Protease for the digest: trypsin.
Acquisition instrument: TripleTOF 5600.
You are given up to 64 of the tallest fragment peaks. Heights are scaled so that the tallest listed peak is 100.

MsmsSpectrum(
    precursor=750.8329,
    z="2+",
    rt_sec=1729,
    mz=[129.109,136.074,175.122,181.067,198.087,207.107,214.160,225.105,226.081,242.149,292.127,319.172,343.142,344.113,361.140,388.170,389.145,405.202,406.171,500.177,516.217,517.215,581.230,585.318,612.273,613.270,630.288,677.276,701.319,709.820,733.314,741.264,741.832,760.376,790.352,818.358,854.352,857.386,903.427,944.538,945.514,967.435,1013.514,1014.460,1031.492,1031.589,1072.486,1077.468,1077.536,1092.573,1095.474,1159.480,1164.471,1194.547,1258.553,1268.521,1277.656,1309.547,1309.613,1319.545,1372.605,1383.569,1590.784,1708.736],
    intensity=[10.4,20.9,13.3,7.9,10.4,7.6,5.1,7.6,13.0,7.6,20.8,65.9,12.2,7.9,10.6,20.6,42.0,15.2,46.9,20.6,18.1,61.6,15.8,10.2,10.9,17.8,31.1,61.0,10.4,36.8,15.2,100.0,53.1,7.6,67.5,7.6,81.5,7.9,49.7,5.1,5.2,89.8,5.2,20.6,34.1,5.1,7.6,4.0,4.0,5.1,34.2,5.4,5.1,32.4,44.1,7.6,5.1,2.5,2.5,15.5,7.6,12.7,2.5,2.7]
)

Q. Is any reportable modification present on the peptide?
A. Yes. To report: carbamidomethylation on C7 and oxidation on M8.

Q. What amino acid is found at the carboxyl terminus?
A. R = arginine.

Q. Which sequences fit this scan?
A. QNYQLLC(+57.02)M(+15.99)DGSR
Reliability: 99%

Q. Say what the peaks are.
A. 741.264 y6 | 967.435 y8 | 854.352 y7 | 790.352 y7-CH4SO | 319.172 y3 | 741.832 p-H2O²⁺ | 903.427 y8-CH4SO | 406.171 b3 | 1258.553 y10 | 389.145 b3-NH3 | 1095.474 y9 | 1031.492 y9-CH4SO | 630.288 b5-NH3 | 136.074 immonium Y | 292.127 internal YQ | 516.217 b4-H2O | 581.230 y5 | 175.122 y1 | 226.081 b2-NH3 | 242.149 internal QL | 1372.605 y11 | 1164.471 b9-H2O | 1077.468 y9-H2O

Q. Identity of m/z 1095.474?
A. The peak at m/z 1095.474 comes from y9, that is, the last 9 residues (QLLCMDGSR), charge 1+.

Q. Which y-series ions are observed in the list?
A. y1, y3, y5, y6, y7, y8, y9, y10 and y11.